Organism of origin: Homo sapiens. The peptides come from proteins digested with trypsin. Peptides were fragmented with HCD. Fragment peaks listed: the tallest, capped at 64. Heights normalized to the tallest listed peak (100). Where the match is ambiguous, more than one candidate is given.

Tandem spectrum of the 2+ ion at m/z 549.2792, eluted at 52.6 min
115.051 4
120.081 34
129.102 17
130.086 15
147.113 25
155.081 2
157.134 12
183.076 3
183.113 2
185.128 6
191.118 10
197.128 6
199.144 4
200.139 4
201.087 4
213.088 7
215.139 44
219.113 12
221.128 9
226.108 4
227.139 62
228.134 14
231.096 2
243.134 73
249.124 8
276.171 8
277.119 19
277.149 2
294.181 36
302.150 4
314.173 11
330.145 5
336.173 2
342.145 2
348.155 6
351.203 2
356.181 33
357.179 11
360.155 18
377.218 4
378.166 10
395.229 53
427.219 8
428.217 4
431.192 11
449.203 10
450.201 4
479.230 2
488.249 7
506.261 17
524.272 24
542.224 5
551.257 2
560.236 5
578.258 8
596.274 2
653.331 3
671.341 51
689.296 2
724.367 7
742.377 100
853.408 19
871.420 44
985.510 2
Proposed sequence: (+42.01)-ALEAFETFK (0.99)
Calculated mass: 1096.5441 Da
Error: -0.2 ppm
Share of listed intensity explained: 87%
Order not shown by the fragments: A1-L2
Matched peaks: 147.113 y1, 294.181 y2, 395.229 y3, 524.272 y4, 671.341 y5, 336.173 y5++, 742.377 y6, 871.420 y7, 227.139 b2, 356.181 b3, 427.219 b4, 129.102 y1-H2O, 130.086 y1-NH3, 276.171 y2-H2O, 377.218 y3-H2O, 506.261 y4-H2O, 653.331 y5-H2O, 724.367 y6-H2O, 853.408 y7-H2O, 199.144 a2, 183.076 internal-EA-H2O, 191.118 internal-AF-CO, 201.087 internal-EA, 213.088 internal-ET-H2O, 215.139 internal-LE-CO, 219.113 internal-AF, 221.128 internal-TF-CO, 231.096 internal-ET, 243.134 internal-LE, 249.124 internal-TF, 277.119 internal-FE, 314.173 internal-LEA, 330.145 internal-EAF-H2O, 348.155 internal-EAF, 360.155 internal-FET-H2O, 378.166 internal-FET, 449.203 internal-AFET, 120.081 imm. F